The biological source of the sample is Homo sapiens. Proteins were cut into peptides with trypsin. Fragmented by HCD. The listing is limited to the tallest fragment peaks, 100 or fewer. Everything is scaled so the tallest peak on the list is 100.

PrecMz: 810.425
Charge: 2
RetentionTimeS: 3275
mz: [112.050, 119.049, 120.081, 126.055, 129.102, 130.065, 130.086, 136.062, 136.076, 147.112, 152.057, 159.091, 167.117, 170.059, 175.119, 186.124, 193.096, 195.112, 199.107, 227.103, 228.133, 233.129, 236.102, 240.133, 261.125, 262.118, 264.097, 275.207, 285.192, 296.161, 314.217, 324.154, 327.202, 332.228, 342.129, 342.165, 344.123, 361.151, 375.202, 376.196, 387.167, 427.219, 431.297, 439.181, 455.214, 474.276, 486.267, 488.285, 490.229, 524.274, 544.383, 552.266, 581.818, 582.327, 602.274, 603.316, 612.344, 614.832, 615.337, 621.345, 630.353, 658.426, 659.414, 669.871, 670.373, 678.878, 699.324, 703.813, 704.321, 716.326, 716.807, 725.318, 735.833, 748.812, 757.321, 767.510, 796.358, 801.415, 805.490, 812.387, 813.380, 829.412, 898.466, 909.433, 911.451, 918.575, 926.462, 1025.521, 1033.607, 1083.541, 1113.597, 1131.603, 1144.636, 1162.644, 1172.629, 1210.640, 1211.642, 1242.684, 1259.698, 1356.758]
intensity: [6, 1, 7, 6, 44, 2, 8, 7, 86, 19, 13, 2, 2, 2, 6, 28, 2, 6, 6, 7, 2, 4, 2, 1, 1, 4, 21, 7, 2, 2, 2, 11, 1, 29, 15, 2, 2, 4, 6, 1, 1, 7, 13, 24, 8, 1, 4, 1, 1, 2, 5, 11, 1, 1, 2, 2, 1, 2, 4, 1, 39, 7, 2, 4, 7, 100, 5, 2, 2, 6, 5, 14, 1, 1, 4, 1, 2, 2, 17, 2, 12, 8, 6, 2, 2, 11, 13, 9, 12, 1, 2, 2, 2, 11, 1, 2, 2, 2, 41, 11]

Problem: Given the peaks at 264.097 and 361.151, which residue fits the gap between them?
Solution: That is a gap of 97.054, so it matches proline (P) (residue mass 97.053).

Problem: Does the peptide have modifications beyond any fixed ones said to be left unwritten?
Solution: Yes. To report: carbamylation on the N-terminus.

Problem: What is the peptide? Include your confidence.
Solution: (carb)-GYPPEDIFNLVGKK [99%]

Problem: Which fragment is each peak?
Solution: 120.081 [imm. F], 129.102 [y1-H2O], 130.086 [y1-NH3], 136.076 [imm. Y], 147.112 [y1], 167.117 [int(PP-CO)], 186.124 [int(GK)], 195.112 [int(PP)], 199.107 [int(PE-CO)], 227.103 [int(PE)], 228.133 [int(NL)], 233.129 [int(YP-CO)], 236.102 [a2], 261.125 [int(YP)], 262.118 [int(FN)], 264.097 [b2], 275.207 [y2], 285.192 [int(VGK)], 314.217 [y3-H2O], 324.154 [int(PPE)], 327.202 [int(NLV)], 332.228 [y3], 342.129 [int(PED)], 361.151 [b3], 375.202 [int(IFN)], 431.297 [y4], 439.181 [int(PPED)], 455.214 [int(PEDI)], 488.285 [int(IFNL)], 490.229 [int(DIFN)], 544.383 [y5], 552.266 [int(PPEDI)], 621.345 [y11-H2O^2], 630.353 [y11^2], 658.426 [y6], 669.871 [y12-H2O^2], 678.878 [y12^2], 716.326 [int(PEDIFN)], 801.415 [p-H2O^2], 805.490 [y7], 918.575 [y8], 1033.607 [y9], 1144.636 [y10-H2O], 1162.644 [y10], 1259.698 [y11], 1356.758 [y12]

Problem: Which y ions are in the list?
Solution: y1, y2, y3, y4, y5, y6, y7, y8, y9, y10, y11 and y12.

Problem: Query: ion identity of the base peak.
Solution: The peak at m/z 678.878 is the ion y12^2, which here means the last 12 residues (PPEDIFNLVGKK), charge 2+.

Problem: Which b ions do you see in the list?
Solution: b2 and b3.

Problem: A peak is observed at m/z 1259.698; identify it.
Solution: The m/z 1259.698 peak is y11, meaning the last 11 residues (PEDIFNLVGKK), charge 1+.